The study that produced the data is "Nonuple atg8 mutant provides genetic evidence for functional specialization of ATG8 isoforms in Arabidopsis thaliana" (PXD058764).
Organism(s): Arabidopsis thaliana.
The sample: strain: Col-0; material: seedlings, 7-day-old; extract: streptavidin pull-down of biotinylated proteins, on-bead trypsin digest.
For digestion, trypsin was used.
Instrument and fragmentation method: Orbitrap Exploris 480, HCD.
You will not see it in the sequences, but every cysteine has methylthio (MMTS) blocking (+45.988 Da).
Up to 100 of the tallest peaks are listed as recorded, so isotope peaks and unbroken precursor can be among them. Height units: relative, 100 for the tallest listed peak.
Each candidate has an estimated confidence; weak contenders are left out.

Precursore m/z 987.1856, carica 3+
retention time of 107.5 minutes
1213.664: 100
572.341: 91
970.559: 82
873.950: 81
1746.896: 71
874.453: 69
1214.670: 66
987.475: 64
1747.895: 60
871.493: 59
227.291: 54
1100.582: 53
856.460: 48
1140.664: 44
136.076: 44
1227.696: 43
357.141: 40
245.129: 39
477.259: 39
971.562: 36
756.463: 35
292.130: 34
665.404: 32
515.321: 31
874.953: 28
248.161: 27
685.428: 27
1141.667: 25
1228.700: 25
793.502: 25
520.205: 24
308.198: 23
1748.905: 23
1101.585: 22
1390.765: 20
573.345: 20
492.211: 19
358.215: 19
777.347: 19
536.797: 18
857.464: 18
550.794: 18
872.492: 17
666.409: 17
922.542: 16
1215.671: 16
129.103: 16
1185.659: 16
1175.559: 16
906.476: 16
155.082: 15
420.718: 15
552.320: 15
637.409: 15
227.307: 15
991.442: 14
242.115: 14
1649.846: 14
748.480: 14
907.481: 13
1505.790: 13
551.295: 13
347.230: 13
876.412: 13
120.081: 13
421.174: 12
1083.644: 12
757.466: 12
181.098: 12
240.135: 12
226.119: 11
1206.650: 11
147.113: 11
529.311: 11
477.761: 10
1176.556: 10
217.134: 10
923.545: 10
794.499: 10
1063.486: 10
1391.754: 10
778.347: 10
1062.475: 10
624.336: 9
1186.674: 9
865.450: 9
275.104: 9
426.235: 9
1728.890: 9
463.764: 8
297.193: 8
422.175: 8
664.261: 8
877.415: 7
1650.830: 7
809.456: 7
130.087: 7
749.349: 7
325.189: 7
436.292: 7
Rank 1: YQEKPPLPFIPGSDYSGIVDAIGPAVTK
Estimated probability: 99%
Close rivals: none
Precursor mass error: -1.0 ppm
Residues whose order the peaks leave open: Y1-Q2, K4-L7, G12-S13, P24-A25
Annotated peaks: b10 (1213.664), y6 (572.341), y10 (970.559), y18^2 (873.950), y18 (1746.896), y18^2 iso1 (874.453), b10 iso1 (1214.670), y18 iso1 (1747.895), y9 (871.493), b9 (1100.582), b7 (856.460), y12 (1140.664), immonium Y (136.076), y13 (1227.696), internal PGSD (357.141), internal PF (245.129), b8^2 (477.259), y10 iso1 (971.562), y8 (756.463), b2 (292.130), internal PPLPFI (665.404), y5 (515.321), y18^2 iso2 (874.953), y2 (248.161), y7 (685.428), y12 iso1 (1141.667), y13 iso1 (1228.700), internal PGSDY (520.205), internal PPL (308.198), y18 iso2 (1748.905), b9 iso1 (1101.585), y14 (1390.765), y6 iso1 (573.345), internal LPF (358.215), b7 iso1 (857.464), b9^2 (550.794), y9 iso1 (872.492), internal PPLPFI iso1 (666.409), b10 iso2 (1215.671), y1-H2O (129.103), internal PG (155.082), internal PPLPF (552.320), internal PGS (242.115), y17 (1649.846), y15 (1505.790), b9^2 iso1 (551.295), y3 (347.230), immonium F (120.081), b3 (421.174), y11 (1083.644), y8 iso1 (757.466), internal GPA (226.119), y1 (147.113), b8^2 iso1 (477.761), internal PF-CO (217.134), b2-NH3 (275.104), y18-H2O (1728.890), y1-NH3 (130.087), internal GPAV (325.189), internal KPPL (436.292)